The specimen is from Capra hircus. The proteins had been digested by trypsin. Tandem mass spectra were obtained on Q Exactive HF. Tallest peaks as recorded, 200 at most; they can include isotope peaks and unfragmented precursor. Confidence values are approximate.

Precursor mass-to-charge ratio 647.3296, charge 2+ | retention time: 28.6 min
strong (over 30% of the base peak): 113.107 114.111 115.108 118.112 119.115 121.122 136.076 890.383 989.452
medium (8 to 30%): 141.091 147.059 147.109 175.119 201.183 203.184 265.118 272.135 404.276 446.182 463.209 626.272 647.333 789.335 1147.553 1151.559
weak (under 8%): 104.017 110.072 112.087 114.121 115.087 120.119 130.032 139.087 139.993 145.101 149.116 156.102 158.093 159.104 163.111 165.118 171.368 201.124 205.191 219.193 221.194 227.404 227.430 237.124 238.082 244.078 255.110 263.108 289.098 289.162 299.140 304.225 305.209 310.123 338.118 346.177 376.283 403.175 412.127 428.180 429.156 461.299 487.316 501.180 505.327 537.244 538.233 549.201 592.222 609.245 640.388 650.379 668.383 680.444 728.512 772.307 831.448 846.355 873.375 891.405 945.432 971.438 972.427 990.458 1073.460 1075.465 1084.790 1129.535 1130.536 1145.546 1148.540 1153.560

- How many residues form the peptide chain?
  7 residues.

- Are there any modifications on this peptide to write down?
  Yes, as follows: an iTRAQ 8-plex tag on the N-terminus and propionamide on C5.

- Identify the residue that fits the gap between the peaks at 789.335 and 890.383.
  The two peaks differ by 101.048; this matches threonine (T), residue mass 101.048.

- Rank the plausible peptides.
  {"(+304.21)-VTYYC(+71.04)NR": 0.90}

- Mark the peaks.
  112.087 is Imm-R-NH3, 113.107 is reporter ion, 114.111 is reporter ion, 114.121 is reporter ion, 115.108 is reporter ion, 118.112 is reporter ion, 119.115 is reporter ion, 120.119 is reporter ion, 121.122 is reporter ion, 136.076 is Imm-Y, 158.093 is y1-NH3, 175.119 is y1, 237.124 is internal-TY-CO, 265.118 is internal-TY, 272.135 is y2-NH3, 289.098 is internal-C(+71.04)N, 289.162 is y2, 310.123 is internal-YC(+71.04)-CO, 338.118 is internal-YC(+71.04), 376.283 is a1, 404.276 is b1, 428.180 is internal-TYY, 446.182 is y3-NH3, 463.209 is y3, 487.316 is b2-H2O, 501.180 is internal-YYC(+71.04), 505.327 is b2, 609.245 is y4-NH3, 626.272 is y4, 647.333 is parent 2+, 650.379 is b3-H2O, 772.307 is y5-NH3, 789.335 is y5, 831.448 is b4, 890.383 is y6

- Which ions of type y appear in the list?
  y1, y2, y3, y4, y5 and y6.

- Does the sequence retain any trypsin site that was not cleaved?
  None present.